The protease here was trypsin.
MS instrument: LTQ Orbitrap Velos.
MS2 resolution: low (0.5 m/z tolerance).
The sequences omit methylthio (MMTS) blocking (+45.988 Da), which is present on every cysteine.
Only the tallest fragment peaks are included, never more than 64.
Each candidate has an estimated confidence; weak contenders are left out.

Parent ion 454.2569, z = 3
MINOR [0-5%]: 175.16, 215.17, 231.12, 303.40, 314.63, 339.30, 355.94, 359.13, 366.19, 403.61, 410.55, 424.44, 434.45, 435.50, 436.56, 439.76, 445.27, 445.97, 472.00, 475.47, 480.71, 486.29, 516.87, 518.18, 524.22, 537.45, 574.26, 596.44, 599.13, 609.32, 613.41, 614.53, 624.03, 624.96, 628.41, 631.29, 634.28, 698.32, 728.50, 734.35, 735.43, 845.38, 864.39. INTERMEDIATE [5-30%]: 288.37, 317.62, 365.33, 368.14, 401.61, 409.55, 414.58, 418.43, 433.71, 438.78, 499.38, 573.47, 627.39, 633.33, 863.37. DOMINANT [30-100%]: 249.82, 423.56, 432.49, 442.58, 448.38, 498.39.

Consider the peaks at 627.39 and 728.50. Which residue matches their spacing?
The spacing of 101.11 matches threonine (T), whose residue mass is 101.05.

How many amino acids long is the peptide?
The peptide is 11 residues long.

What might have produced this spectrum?
#1 SRELFTEPILR - 99%

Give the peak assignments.
288.37: y2 +LR; 498.39: y4 +PI; 249.82: y4²⁺; 627.39: y5 +E; 728.50: y6 +T; 486.29: b4; 633.33: b5 +F; 734.35: b6 +T; 368.14: b6²⁺; 863.37: b7 +E; 432.49: b7²⁺; 448.38: prec-H2O³⁺; 499.38: y4 iso1; 628.41: y5 iso1; 634.28: b5 iso1; 735.43: b6 iso1; 864.39: b7 iso1

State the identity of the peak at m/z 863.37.
m/z 863.37 corresponds to b7, i.e. the first 7 residues (SRELFTE), charge 1+.

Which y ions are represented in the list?
y2, y4, y5 and y6.

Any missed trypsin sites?
1; cleavage was missed after R2.

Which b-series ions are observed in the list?
b4, b5, b6 and b7.